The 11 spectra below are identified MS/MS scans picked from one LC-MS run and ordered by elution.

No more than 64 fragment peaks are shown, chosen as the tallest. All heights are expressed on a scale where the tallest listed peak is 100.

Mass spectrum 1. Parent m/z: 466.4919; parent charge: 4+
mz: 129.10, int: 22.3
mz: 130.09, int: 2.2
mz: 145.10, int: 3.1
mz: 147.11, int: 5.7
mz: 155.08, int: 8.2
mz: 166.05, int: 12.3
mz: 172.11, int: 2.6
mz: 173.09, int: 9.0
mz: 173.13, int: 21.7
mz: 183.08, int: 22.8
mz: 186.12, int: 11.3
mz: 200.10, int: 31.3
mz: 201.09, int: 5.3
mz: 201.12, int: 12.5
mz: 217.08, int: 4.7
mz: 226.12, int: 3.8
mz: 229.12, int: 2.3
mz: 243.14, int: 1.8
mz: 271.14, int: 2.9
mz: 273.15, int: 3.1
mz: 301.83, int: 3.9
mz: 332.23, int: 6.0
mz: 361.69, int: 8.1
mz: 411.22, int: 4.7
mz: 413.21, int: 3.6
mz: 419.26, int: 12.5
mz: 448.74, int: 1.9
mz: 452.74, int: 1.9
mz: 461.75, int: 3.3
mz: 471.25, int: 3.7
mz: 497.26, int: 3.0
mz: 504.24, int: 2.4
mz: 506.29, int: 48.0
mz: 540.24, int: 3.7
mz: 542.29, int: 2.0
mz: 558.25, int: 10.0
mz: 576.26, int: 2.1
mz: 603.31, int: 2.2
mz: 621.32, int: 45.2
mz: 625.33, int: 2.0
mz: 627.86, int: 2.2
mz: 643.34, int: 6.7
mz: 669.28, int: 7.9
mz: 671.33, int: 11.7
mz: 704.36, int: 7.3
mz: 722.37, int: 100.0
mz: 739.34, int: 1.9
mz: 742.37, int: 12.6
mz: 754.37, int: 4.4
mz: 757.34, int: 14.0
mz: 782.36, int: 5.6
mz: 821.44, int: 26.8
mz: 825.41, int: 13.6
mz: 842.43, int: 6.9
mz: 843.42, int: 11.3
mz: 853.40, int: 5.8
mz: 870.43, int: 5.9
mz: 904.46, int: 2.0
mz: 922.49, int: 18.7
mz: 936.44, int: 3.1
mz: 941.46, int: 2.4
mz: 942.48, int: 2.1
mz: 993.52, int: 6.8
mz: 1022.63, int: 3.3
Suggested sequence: AQAENKDIATVTDSSGKK
Est. probability: 0.99
Explained peaks: 129.10: y1-H2O; 130.09: y1-NH3; 145.10: internal AT-CO; 147.11: y1; 155.08: internal AT-H2O; 172.11: a2; 173.09: internal AT; 173.13: internal TV-CO; 183.08: b2-NH3; 186.12: internal GK; 200.10: b2; 201.09: internal AE; 201.12: internal TV; 217.08: internal TD; 229.12: internal DI; 243.14: a3; 271.14: b3; 273.15: internal SGK; 332.23: y3; 361.69: y7^2+; 411.22: y8^2+; 419.26: y4; 452.74: y9-H2O^2+; 461.75: y9^2+; 497.26: y10^2+; 506.29: y5; 603.31: y6-H2O; 621.32: y6; 704.36: y7-H2O; 722.37: y7; 739.34: b7-H2O; 757.34: b7; 821.44: y8; 842.43: a8; 853.40: b8-NH3; 870.43: b8; 904.46: y9-H2O; 922.49: y9; 941.46: b9; 993.52: y10

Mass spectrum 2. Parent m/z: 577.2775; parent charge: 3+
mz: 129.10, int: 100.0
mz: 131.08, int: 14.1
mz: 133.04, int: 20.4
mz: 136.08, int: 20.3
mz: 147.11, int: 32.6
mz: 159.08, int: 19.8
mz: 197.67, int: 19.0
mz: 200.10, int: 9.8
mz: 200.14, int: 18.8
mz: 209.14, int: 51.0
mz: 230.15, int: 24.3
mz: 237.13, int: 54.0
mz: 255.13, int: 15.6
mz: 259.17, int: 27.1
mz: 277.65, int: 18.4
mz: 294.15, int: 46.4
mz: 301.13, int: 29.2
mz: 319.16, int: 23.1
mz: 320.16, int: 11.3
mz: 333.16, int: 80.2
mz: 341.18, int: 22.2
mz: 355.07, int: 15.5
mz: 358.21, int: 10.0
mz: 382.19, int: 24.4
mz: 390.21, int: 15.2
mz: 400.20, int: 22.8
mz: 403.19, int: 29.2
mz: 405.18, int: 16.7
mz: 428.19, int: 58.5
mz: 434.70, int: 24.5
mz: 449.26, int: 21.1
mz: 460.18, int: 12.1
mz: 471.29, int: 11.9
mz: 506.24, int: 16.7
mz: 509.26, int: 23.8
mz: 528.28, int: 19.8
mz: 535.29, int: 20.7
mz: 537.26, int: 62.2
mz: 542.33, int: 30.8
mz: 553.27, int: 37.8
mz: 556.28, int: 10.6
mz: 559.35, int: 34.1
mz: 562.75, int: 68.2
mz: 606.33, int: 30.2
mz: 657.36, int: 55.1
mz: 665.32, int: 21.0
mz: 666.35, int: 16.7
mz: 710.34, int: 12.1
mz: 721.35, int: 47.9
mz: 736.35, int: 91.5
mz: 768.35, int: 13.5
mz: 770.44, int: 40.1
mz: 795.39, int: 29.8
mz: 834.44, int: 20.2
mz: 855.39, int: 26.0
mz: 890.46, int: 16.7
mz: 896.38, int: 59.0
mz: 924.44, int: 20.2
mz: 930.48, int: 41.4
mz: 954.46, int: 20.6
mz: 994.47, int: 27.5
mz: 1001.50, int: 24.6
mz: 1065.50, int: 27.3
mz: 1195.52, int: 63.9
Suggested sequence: HVYHQAC(+57.02)LDALQM(+15.99)K
Est. probability: 0.99
Explained peaks: 129.10: y1-H2O; 133.04: C(cam) immonium; 136.08: Y immonium; 147.11: y1; 200.10: internal QA; 209.14: a2; 230.15: y2-CH4SO; 237.13: b2; 294.15: y2; 301.13: internal YH; 333.16: b5^2+; 358.21: y3-CH4SO; 382.19: b3-H2O; 400.20: b3; 405.18: y3-NH3; 460.18: internal AC(+57.02)LD; 471.29: y4-CH4SO; 509.26: a4; 535.29: y4; 537.26: b4; 542.33: y5-CH4SO; 562.75: b9^2+; 606.33: y5; 657.36: y6-CH4SO; 665.32: b5; 710.34: b12-NH3^2+; 721.35: y6; 736.35: b6; 770.44: y7-CH4SO; 834.44: y7; 896.38: b7; 994.47: y8; 1001.50: y9-CH4SO; 1065.50: y9; 1195.52: b10

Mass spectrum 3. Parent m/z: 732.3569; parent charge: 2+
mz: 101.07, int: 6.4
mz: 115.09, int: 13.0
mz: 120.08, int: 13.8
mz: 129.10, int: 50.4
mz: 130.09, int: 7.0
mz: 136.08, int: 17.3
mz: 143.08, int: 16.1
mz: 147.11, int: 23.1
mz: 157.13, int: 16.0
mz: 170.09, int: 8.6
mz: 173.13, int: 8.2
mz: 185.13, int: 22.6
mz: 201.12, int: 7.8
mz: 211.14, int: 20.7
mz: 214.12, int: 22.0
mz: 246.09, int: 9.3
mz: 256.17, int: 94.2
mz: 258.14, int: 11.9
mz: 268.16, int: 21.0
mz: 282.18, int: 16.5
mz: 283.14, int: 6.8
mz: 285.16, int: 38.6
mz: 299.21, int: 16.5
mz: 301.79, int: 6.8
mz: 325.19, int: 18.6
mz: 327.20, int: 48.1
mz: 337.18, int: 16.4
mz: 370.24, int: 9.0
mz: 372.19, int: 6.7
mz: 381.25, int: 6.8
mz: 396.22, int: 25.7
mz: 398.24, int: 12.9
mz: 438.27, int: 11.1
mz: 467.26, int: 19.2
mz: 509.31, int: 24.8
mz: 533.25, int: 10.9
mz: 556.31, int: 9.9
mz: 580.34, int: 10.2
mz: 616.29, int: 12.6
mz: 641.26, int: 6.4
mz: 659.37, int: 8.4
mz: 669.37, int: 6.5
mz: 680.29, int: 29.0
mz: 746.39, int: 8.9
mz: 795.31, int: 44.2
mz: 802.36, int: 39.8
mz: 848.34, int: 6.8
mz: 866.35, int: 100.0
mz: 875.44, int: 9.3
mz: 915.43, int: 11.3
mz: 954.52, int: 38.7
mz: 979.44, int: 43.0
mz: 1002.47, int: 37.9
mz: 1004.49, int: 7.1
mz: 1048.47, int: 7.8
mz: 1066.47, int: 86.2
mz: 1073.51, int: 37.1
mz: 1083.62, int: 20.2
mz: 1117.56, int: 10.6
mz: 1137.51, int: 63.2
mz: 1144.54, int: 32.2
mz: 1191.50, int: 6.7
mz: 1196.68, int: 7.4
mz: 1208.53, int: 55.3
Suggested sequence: AAIAASLADM(+15.99)EEQK
Est. probability: 0.99
Explained peaks: 101.07: Q immonium; 115.09: a2; 129.10: y1-H2O; 130.09: y1-NH3; 143.08: b2; 147.11: y1; 157.13: internal AI-CO; 173.13: internal SL-CO; 185.13: internal AI; 201.12: internal SL; 256.17: b3; 258.14: y2-NH3; 299.21: a4; 327.20: b4; 370.24: a5; 398.24: b5; 467.26: b6-H2O; 533.25: y4; 580.34: b7-H2O; 616.29: y5-CH4SO; 680.29: y5; 795.31: y6; 802.36: y7-CH4SO; 848.34: y7-H2O; 866.35: y7; 979.44: y8; 1002.47: y9-CH4SO; 1048.47: y9-H2O; 1066.47: y9; 1073.51: y10-CH4SO; 1137.51: y10; 1191.50: y11-NH3; 1208.53: y11
Probable second peptide in the scan: APVIKPSTLPNPTK/2 at m/z 731.93, with 268.16: b3; 381.25: b4; 556.31: y5; 954.52: y9

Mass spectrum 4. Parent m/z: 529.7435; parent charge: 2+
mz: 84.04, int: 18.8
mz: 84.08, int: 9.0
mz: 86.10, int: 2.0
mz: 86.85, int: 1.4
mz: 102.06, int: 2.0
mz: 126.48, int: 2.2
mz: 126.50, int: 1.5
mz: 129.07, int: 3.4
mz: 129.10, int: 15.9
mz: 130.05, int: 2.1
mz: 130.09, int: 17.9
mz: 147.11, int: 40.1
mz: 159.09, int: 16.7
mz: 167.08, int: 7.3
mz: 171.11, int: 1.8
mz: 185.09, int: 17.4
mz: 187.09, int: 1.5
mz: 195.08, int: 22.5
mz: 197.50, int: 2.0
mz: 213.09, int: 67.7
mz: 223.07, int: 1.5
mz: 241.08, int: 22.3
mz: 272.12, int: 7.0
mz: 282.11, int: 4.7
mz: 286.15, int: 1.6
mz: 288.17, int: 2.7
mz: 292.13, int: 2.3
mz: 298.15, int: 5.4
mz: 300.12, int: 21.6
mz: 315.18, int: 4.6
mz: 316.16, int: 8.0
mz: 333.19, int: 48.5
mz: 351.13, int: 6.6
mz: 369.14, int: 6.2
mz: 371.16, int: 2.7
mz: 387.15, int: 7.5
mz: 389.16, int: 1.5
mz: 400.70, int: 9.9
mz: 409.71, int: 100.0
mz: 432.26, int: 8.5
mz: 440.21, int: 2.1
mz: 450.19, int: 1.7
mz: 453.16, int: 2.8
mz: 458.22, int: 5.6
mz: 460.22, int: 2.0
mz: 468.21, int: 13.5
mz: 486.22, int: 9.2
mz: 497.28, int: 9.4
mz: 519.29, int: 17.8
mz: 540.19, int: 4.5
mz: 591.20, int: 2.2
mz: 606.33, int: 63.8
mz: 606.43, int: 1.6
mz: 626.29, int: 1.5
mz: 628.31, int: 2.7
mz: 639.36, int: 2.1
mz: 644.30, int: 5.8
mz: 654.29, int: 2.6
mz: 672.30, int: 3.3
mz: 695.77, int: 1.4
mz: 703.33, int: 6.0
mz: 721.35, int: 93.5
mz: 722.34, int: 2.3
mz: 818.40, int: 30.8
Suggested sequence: (-17.03)-QEPDSSVWK
Est. probability: 0.99
Explained peaks: 84.04: a1; 84.08: K-NH3 immonium; 102.06: E immonium; 129.10: y1-H2O; 130.09: y1-NH3; 147.11: y1; 159.09: W immonium; 213.09: a2; 223.07: b2-H2O; 241.08: b2; 282.11: internal PDS-H2O; 286.15: internal VW; 300.12: internal PDS; 315.18: y2-H2O; 316.16: y2-NH3; 333.19: y2; 387.15: internal PDSS; 400.70: y7-H2O^2+; 409.71: y7^2+; 432.26: y3; 453.16: b4; 460.22: internal SSVW; 486.22: internal PDSSV; 519.29: y4; 540.19: b5; 606.33: y5; 672.30: internal PDSSVW; 703.33: y6-H2O; 721.35: y6; 818.40: y7

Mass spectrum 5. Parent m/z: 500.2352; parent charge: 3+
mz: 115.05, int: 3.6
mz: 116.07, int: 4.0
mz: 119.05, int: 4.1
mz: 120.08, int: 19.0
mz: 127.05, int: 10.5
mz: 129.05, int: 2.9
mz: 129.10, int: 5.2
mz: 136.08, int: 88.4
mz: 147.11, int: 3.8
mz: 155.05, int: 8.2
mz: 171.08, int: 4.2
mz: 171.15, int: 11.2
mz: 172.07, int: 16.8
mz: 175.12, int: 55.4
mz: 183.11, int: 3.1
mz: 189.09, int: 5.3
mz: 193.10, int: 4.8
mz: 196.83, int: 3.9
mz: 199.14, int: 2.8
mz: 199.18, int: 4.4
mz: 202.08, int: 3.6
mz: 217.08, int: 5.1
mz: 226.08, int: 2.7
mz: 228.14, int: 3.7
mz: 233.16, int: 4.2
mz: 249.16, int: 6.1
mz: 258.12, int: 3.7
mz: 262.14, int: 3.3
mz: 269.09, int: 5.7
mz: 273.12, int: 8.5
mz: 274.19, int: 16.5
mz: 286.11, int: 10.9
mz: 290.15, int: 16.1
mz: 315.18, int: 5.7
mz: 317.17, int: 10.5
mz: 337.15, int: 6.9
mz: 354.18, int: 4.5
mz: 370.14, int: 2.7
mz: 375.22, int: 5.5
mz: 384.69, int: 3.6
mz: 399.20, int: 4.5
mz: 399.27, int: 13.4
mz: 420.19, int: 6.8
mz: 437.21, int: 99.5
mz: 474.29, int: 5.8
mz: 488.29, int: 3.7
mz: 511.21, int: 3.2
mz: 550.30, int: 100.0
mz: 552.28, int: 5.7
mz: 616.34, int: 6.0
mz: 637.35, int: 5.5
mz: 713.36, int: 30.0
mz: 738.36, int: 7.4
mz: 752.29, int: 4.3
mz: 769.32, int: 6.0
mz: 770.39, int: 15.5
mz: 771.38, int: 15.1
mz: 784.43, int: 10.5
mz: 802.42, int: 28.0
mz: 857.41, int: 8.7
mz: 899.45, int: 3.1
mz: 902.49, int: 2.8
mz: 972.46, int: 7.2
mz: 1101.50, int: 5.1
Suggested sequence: GNNIENSGYLFDR
Est. probability: 0.99
Explained peaks: 120.08: F immonium; 136.08: Y immonium; 155.05: b2-NH3; 172.07: b2; 175.12: y1; 202.08: internal NS; 228.14: internal NI; 258.12: a3; 269.09: b3-NH3; 273.12: y2-NH3; 286.11: b3; 290.15: y2; 399.20: b4; 420.19: y3-NH3; 437.21: y3; 511.21: b5-NH3; 550.30: y4; 713.36: y5; 769.32: b8-NH3; 770.39: y6; 857.41: y7

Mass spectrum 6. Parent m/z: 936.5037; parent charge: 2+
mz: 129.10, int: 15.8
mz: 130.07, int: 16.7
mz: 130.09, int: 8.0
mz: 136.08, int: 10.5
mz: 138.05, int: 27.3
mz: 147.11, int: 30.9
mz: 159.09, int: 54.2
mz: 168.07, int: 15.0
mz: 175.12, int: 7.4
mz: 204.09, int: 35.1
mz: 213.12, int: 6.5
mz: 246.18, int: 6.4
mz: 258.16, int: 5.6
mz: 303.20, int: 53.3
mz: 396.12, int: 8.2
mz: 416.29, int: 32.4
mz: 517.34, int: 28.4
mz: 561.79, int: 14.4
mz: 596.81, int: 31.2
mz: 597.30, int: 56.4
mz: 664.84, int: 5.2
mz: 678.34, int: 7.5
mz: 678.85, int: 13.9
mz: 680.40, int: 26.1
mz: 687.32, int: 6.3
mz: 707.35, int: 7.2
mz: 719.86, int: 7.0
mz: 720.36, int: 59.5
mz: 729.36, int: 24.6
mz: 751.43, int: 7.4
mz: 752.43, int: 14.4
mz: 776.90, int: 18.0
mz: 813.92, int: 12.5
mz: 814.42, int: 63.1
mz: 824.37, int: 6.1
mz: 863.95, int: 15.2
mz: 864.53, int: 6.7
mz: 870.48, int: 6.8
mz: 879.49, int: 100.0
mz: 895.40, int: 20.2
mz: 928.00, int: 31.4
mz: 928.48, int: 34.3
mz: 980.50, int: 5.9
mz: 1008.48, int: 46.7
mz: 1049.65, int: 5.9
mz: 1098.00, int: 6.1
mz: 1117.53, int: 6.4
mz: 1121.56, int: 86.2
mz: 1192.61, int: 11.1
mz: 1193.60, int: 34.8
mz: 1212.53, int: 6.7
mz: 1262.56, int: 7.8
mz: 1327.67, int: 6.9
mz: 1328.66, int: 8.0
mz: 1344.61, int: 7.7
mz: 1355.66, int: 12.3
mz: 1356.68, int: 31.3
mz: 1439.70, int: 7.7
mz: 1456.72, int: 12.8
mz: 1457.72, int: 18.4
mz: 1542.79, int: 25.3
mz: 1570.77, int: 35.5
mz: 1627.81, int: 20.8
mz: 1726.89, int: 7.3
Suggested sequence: DGQTREHALLAYTLGVK
Est. probability: 0.99
Explained peaks: 130.09: y1-NH3; 136.08: Y immonium; 147.11: y1; 246.18: y2; 303.20: y3; 416.29: y4; 517.34: y5; 596.81: b11^2+; 678.34: b12^2+; 680.40: y6; 687.32: b6; 719.86: b13-H2O^2+; 720.36: b13-NH3^2+; 751.43: y7; 776.90: b14-NH3^2+; 813.92: b15^2+; 824.37: b7; 870.48: y16-NH3^2+; 895.40: b8; 928.00: prec-NH3^2+; 980.50: a9; 1008.48: b9; 1121.56: b10; 1192.61: b11; 1327.67: a12; 1355.66: b12; 1439.70: b13-NH3; 1456.72: b13; 1457.72: b13 isotope

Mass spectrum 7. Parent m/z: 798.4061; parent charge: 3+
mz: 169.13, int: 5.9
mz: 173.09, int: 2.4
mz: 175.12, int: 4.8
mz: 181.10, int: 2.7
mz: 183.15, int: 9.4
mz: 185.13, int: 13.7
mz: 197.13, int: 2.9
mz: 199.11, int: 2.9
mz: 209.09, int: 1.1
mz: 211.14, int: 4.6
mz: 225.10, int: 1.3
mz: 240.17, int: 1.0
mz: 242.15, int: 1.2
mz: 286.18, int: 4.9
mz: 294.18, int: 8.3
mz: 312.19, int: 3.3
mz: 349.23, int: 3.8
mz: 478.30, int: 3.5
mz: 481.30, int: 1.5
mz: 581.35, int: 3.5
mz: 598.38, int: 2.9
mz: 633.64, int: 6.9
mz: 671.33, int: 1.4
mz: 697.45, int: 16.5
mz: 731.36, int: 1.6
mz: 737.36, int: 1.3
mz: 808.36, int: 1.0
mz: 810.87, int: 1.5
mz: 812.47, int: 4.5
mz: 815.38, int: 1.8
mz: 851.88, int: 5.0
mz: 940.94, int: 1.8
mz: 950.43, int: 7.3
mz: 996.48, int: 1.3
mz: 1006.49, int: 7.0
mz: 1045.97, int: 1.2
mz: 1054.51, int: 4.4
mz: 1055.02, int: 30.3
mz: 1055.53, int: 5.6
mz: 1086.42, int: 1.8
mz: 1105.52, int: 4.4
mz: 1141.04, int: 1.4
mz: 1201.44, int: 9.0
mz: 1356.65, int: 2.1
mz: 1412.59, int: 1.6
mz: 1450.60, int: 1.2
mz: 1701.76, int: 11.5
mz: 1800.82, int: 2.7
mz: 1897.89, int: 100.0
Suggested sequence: LATPLPVSEEGNEEDDVPGLRR
Est. probability: 0.90
Explained peaks: 173.09: internal AT; 175.12: y1; 181.10: internal TP-H2O; 183.15: internal PL-CO; 185.13: b2; 197.13: internal PV; 199.11: internal TP; 211.14: internal PL; 286.18: b3; 294.18: internal TPL-H2O; 312.19: internal TPL; 349.23: y6^2+; 478.30: b5-H2O; 581.35: y5-NH3; 598.38: y5; 697.45: y6; 812.47: y7; 940.94: y17-NH3^2+; 1054.51: y19^2+; 1356.65: y12; 1701.76: y15; 1800.82: y16; 1897.89: y17

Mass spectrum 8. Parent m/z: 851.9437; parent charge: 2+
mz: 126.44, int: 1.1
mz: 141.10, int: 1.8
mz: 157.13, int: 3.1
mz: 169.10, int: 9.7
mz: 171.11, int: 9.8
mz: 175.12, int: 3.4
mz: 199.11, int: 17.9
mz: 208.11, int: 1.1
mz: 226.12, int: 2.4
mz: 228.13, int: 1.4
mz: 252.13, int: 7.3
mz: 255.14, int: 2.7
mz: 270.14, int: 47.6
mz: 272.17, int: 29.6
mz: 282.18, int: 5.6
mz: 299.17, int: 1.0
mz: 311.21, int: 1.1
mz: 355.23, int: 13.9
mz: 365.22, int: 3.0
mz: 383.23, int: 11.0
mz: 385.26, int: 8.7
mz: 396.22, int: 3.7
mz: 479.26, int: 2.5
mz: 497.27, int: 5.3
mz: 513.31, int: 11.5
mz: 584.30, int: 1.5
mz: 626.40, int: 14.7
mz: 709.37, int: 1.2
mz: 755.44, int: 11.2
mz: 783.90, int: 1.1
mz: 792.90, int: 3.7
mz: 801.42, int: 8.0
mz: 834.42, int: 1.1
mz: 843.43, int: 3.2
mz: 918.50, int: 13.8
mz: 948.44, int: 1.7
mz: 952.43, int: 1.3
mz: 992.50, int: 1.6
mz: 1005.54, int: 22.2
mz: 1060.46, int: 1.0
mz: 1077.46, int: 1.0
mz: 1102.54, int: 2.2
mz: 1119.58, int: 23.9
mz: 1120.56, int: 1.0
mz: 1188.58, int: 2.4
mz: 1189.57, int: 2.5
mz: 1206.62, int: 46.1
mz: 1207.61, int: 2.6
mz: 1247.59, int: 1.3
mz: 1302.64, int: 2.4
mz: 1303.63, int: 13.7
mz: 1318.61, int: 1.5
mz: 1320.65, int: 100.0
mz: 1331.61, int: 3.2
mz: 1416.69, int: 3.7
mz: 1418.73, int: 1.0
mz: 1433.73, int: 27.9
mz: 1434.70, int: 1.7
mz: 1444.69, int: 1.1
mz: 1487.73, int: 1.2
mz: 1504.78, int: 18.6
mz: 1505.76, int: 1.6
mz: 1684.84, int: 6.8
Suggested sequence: TPAINSNSYEIQIPR
Est. probability: 0.99
Explained peaks: 141.10: internal PA-CO; 169.10: internal PA; 171.11: a2; 175.12: y1; 199.11: b2; 228.13: internal IN; 252.13: b3-H2O; 255.14: y2-NH3; 270.14: b3; 272.17: y2; 282.18: internal PAI; 299.17: internal AIN; 355.23: a4; 365.22: b4-H2O; 383.23: b4; 385.26: y3; 396.22: internal PAIN; 479.26: b5-H2O; 497.27: b5; 513.31: y4; 584.30: b6; 626.40: y5; 755.44: y6; 792.90: y14-NH3^2+; 801.42: y14^2+; 843.43: prec-NH3^2+; 918.50: y7; 948.44: b9; 1005.54: y8; 1060.46: b10-NH3; 1102.54: y9-NH3; 1119.58: y9; 1189.57: y10-NH3; 1206.62: y10; 1302.64: y11-H2O; 1303.63: y11-NH3; 1320.65: y11; 1433.73: y12; 1487.73: y13-NH3; 1504.78: y13

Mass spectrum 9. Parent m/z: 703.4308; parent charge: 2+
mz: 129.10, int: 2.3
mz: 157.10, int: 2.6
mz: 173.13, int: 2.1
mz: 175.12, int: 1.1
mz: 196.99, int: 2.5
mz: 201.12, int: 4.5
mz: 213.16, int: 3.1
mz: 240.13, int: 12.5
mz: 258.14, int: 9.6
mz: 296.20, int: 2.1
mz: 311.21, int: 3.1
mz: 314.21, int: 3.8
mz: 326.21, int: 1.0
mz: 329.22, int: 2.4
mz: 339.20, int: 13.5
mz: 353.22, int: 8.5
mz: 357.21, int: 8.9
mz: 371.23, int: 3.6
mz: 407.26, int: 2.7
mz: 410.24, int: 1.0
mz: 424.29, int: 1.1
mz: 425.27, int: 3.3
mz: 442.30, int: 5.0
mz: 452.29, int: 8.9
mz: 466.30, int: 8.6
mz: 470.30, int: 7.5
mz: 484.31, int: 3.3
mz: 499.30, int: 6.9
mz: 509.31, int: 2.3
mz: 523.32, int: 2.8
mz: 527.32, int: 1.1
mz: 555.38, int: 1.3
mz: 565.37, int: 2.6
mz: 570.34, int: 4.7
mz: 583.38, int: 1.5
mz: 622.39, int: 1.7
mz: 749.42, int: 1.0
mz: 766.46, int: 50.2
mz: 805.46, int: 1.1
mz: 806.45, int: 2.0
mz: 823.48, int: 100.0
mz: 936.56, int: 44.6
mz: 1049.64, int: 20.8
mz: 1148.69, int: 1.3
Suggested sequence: GVTVLLGPVAGPLGR
Est. probability: 0.99
Explained peaks: 129.10: a2; 157.10: b2; 173.13: internal VT-CO; 175.12: y1; 201.12: internal VT; 213.16: internal VL; 240.13: b3-H2O; 258.14: b3; 296.20: internal TVL-H2O; 314.21: internal TVL; 329.22: a4; 339.20: b4-H2O; 357.21: b4; 442.30: a5; 452.29: b5-H2O; 470.30: b5; 499.30: y5; 555.38: a6; 565.37: b6-H2O; 570.34: y6; 583.38: b6; 622.39: b7-H2O; 749.42: y8-NH3; 766.46: y8; 806.45: y9-NH3; 823.48: y9; 936.56: y10; 1049.64: y11

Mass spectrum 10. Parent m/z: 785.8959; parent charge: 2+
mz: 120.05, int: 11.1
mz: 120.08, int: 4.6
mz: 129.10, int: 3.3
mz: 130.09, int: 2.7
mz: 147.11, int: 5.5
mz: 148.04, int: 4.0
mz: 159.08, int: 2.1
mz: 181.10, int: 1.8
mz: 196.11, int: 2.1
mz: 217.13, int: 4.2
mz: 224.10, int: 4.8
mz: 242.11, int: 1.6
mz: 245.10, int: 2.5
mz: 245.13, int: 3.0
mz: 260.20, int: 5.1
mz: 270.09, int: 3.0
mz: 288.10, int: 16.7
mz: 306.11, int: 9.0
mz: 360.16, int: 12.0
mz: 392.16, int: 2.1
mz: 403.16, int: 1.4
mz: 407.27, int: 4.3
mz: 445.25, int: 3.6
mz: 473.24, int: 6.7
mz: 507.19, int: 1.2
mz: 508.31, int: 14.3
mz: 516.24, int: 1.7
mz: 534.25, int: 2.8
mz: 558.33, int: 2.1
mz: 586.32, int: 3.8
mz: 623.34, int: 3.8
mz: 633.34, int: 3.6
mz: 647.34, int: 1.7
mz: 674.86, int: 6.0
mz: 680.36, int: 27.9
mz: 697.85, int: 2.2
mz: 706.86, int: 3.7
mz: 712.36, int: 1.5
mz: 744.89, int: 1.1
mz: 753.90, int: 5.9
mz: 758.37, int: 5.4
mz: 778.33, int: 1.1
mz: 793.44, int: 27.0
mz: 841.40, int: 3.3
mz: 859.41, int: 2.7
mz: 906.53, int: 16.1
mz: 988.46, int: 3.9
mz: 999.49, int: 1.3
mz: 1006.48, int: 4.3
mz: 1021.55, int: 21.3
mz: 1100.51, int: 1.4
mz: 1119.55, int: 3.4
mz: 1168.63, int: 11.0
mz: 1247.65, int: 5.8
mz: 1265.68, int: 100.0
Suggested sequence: GTM(+15.99)PFDILGDTFLK
Est. probability: 0.99
Explained peaks: 120.08: F immonium; 129.10: y1-H2O; 130.09: y1-NH3; 147.11: y1; 159.08: b2; 217.13: internal PF-CO; 242.11: b3-CH4SO; 245.10: internal M(+15.99)P; 245.13: internal PF; 260.20: y2; 288.10: b3-H2O; 306.11: b3; 360.16: internal PFD; 392.16: internal M(+15.99)PF; 403.16: b4; 407.27: y3; 473.24: internal PFDI; 507.19: internal M(+15.99)PFD; 508.31: y4; 586.32: internal PFDIL; 623.34: y5; 633.34: y11^2+; 674.86: y12-CH4SO^2+; 680.36: y6; 697.85: y12-H2O^2+; 706.86: y12^2+; 753.90: prec-CH4SO^2+; 793.44: y7; 906.53: y8; 1021.55: y9; 1168.63: y10; 1265.68: y11

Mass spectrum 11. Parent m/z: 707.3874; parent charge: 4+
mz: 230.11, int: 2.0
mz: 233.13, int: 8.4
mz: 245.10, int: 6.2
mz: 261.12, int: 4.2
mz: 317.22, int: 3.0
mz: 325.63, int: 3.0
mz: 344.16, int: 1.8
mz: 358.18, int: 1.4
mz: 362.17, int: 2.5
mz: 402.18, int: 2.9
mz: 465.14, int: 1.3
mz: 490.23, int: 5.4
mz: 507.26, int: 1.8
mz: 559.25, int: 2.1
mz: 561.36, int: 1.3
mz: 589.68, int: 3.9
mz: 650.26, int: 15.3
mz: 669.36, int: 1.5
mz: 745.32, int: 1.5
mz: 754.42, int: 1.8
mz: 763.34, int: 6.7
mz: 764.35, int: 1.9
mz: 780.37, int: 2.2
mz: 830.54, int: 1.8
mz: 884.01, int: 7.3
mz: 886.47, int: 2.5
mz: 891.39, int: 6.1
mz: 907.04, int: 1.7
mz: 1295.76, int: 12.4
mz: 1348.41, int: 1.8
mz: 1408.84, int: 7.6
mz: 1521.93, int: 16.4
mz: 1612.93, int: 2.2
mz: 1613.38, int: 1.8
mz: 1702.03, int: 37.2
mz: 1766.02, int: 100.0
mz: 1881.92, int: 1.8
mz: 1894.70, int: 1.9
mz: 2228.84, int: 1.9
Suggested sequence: GIPYTQC(+57.02)LQPM(+15.99)ILPRPDLSSLLGIK
Est. probability: 0.90
Explained peaks: 230.11: internal TQ; 233.13: internal PY-CO; 245.10: internal PM(+15.99); 261.12: internal PY; 317.22: y3; 344.16: internal PYT-H2O; 362.17: internal PYT; 402.18: internal QC(+57.02)L; 490.23: internal PYTQ; 650.26: internal PYTQC(+57.02); 763.34: internal PYTQC(+57.02)L; 1295.76: y12; 1408.84: y13; 1521.93: y14; 1702.03: y16-CH4SO; 1766.02: y16

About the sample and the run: This sample is of Sordaria macrospora origin. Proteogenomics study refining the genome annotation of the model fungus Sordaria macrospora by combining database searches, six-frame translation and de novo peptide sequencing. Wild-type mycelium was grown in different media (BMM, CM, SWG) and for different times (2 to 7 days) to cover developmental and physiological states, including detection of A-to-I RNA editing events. The sample: strain: R19027 (wild type); genotype: wild type; genome: PRJNA391581; material: mycelium; time: 7 days; medium: BMM liquid medium; method: trypsin digestion, pH 8. Cleavage enzyme: trypsin.